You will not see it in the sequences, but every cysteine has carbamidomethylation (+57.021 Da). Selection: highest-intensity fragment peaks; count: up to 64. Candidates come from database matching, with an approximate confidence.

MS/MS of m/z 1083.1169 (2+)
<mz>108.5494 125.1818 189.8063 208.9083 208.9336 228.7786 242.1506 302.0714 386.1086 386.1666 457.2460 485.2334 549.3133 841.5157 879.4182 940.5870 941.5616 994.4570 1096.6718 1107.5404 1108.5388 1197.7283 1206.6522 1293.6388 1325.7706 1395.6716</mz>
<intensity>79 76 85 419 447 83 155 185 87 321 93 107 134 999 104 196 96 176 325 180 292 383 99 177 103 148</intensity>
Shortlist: {"VNDGVIELQTGVVPLSQGVIK": 0.90}
Mods: none
Elemental formula: C96H165N25O31
Calculated mass: 2164.2103 Da
Error: +4.1 ppm
Share of listed intensity explained: 47%
Bond coverage: 7 of 20
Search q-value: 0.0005
Protein: ABC-2 type transporter transmembrane domain-containing protein (BSQ49_10225, A0A3Q8CML1)
Protein's organism: Liquorilactobacillus hordei
Order taken from the database: V1-G4, I6-L8, G11-V12, P14-K21
Peak labels: 841.5157 [y8+] | 940.5870 [y9+ +V] | 1096.6718 [y11+ +GV] | 1197.7283 [y12+ +T] | 1325.7706 [y13+ +Q] | 386.1666 [b4+] | 485.2334 [b5+ +V] | 242.1506 [LQ internal]

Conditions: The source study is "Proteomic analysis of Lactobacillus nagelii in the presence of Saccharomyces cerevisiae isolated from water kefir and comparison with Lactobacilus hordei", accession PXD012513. Sample details: organism: Liquorilactobacillus hordei; strain: TMW 1.1822; material: whole culture cells; treatment: none (single culture); time: 10 hour; medium: water kefir medium. Protein cleavage by trypsin. Instrument: Q Exactive HF (fragmentation by HCD).